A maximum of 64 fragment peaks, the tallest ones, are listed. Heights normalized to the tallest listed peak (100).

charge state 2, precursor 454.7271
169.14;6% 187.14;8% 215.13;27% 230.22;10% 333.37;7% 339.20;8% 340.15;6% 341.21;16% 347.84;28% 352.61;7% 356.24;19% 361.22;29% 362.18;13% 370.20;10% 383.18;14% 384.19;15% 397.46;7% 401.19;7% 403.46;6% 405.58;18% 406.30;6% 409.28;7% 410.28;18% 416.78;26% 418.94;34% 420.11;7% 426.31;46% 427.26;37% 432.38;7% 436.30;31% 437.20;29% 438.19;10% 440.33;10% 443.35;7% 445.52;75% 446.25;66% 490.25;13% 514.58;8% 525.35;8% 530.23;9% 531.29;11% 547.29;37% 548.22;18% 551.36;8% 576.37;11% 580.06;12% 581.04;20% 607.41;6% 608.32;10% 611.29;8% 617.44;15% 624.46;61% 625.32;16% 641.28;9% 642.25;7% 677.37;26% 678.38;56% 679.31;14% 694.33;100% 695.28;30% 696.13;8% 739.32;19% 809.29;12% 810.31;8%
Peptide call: VDFGESVR
Probability correct: 0.99
Chemical formula: C39H61N11O14
Matched intensity: 34%
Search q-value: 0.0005
Organism: Chlamydomonas reinhardtii
Precursor neutral mass: 907.440 Da
Peak annotations:
361.22,y3
490.25,y4
547.29,y5
694.33,y6
347.84,y6^2
809.29,y7
215.13,b2
362.18,b3
677.37,y6-17
401.19,b4-18
187.14,a2
530.23,b5-18 or y5-17
445.52,precursor-18^2
695.28,y6 iso1
810.31,y7 iso1

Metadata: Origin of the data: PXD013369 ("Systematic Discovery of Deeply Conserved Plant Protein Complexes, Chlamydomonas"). Origin (species): Chlamydomonas reinhardtii. Conditions of this sample: run type: fraction series; material: whole cells; fraction: 50. Digestion protease: trypsin. Fragmentation method: CID. Expect fragment mass errors of up to 0.5 m/z.